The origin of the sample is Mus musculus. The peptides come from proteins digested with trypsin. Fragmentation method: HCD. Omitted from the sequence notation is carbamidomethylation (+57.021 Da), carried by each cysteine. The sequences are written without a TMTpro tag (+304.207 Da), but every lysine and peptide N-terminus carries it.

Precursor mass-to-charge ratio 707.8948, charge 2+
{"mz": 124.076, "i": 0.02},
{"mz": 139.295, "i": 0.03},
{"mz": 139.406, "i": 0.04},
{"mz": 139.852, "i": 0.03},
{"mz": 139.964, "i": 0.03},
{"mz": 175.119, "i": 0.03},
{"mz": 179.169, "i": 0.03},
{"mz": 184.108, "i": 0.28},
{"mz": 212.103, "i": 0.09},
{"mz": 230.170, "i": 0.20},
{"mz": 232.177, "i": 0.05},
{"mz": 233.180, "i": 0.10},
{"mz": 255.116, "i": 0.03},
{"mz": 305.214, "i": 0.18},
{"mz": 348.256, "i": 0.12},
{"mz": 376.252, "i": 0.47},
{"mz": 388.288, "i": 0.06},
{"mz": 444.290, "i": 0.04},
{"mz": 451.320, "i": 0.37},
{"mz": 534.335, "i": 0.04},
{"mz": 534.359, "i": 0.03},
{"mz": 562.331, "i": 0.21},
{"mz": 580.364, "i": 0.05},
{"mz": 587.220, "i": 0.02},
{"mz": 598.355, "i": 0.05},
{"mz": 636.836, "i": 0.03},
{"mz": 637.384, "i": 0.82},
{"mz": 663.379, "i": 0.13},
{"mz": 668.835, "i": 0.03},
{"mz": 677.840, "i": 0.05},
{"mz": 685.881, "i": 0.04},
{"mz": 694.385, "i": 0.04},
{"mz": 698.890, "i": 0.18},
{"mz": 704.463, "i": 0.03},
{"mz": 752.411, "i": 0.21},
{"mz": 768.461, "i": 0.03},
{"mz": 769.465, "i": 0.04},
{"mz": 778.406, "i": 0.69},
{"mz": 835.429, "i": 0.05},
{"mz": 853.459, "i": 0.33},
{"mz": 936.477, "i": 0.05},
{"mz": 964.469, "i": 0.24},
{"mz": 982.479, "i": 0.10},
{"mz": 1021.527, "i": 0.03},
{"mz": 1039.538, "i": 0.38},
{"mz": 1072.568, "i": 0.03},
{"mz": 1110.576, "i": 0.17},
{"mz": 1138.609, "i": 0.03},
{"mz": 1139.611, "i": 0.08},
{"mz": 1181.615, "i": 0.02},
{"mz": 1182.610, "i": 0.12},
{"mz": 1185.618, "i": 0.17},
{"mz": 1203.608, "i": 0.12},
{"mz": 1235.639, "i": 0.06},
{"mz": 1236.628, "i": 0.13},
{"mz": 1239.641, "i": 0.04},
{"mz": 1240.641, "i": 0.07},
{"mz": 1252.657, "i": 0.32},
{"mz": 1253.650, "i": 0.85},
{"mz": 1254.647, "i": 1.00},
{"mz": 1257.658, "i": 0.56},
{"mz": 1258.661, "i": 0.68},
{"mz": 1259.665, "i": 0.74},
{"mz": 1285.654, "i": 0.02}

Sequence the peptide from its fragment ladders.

With a charge of 2+, the precursor at m/z 707.8948 amounts to 1413.775 Da as a neutral molecule.

Take water plus a proton (19.018) as the start and read the y series from the C-terminus:
y1 451.320: +432.302 = K(+304.21)
y2 580.364: +129.044 = E
y3 637.384: +57.020 = G
y4 752.411: +115.027 = D
y5 853.459: +101.048 = T
y6 1039.538: +186.079 = W
MH+ exceeds the last y ion by 375.24, corresponding to A with the terminal +304.21

In the b series, reading runs from the N-terminus and begins at a proton (1.007):
b1 376.252: +375.245 = A with the terminal +304.21
b2 562.331: +186.079 = W
b3 663.379: +101.048 = T
b4 778.406: +115.027 = D
b5 835.429: +57.023 = G
b6 964.469: +129.040 = E
Step from the final b ion to the whole peptide (MH+ - H2O): 432.30 = K(+304.21)

The peptide comes out as AWTDGEK, calculated mass 1413.775 Da.

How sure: high
Peak identities:
ion	m/z
tag ion	305.214
a_1	348.256
b_1	376.252
y_1	451.320
a_2	534.335
b_2	562.331
y_2	580.364
y_3	637.384
b_3	663.379
precursor-18^2+	698.890
y_4	752.411
b_4	778.406
b_5	835.429
y_5	853.459
a_6	936.477
b_6	964.469
y_6-18	1021.527
y_6	1039.538